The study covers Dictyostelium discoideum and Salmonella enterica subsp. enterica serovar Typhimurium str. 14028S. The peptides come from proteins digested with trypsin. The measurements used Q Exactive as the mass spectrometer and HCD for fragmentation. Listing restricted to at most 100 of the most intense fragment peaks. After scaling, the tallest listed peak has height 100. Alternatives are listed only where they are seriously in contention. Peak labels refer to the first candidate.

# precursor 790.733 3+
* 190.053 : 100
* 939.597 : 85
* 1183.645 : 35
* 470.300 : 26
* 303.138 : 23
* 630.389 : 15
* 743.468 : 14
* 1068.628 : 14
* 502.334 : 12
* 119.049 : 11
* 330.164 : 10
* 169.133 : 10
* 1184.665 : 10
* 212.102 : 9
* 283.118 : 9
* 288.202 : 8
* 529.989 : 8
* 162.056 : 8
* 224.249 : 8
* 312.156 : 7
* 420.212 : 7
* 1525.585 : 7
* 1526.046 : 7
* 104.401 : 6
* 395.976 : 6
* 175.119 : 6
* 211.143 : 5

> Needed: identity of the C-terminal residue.
Residue: arginine (R).

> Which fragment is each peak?
- 175.119: y1
- 288.202: y2
- 502.334: y4
- 630.389: y5
- 743.468: y6
- 939.597: y8
- 470.300: y8^2
- 1068.628: y9
- 1183.645: y10
- 190.053: b1
- 303.138: b2
- 162.056: a1
- 212.102: int. NP
- 312.156: int. IES-18
- 330.164: int. IES

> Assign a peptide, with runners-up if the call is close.
[Acetyl]-M[Oxidation]IESENPNTLDEPVIQTILR (high)

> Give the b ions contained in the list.
b1 and b2.